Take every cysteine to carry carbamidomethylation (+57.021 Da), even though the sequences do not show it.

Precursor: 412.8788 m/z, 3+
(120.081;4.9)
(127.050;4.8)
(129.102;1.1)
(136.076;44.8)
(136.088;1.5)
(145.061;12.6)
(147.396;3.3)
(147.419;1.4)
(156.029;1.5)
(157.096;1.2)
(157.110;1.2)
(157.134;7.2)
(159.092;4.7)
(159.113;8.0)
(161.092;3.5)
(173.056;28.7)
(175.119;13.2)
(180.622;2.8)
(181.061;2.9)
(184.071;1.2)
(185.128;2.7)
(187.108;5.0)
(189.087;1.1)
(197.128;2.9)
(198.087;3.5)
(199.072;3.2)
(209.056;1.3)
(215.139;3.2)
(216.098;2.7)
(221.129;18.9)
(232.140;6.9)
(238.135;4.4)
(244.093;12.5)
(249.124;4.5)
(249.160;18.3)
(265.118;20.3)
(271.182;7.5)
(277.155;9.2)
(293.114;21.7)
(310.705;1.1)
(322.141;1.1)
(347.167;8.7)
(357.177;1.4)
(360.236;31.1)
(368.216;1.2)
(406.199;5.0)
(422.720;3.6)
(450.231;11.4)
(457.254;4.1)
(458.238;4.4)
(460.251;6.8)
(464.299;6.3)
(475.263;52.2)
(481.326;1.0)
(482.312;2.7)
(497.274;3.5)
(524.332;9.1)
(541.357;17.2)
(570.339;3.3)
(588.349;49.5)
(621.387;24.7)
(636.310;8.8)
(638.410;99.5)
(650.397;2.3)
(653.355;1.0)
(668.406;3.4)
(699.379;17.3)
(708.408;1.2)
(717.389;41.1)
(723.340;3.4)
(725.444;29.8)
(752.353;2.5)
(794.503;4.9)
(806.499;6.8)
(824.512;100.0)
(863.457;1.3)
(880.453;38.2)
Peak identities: 475.263: y4, 588.349: y5, 136.076: immonium Y, 717.389: y6, 880.453: y7, 360.236: y3, 173.056: b2, 699.379: y6-H2O, 145.061: a2, 244.093: b3, 406.199: LYE internal, 458.238: y4-NH3, 238.135: y4++, 457.254: y4-H2O, 497.274: y8++, 570.339: y5-H2O, 180.622: y3++, 216.098: a3, 357.177: b4, 129.102: y1-H2O
Possible peptides: {"DGALYELDGRK": "99%"}
Formula: C53H85N15O19
Precursor mass error: -0.0 ppm
Explained intensity: 40%
Bond coverage: 7 of 10
From protein: Ubiquitin carboxyl-terminal hydrolase (LOC113497019, A0A7E5VV85)
Position in protein: 176-186
Species: Trichoplusia ni

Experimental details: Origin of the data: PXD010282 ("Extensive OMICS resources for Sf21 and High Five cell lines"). Species in the dataset: Spodoptera frugiperda and Trichoplusia ni. Recorded for this sample: strain: High Five; material: cells; extract: tryptic peptides, high pH reversed-phase prefractionated; method: MaxQuant Andromeda peak list, HCD FTMS. Cleavage enzyme: trypsin. These are deconvoluted peaks, so an ion of higher charge, the precursor included, can appear at its 1+ m/z.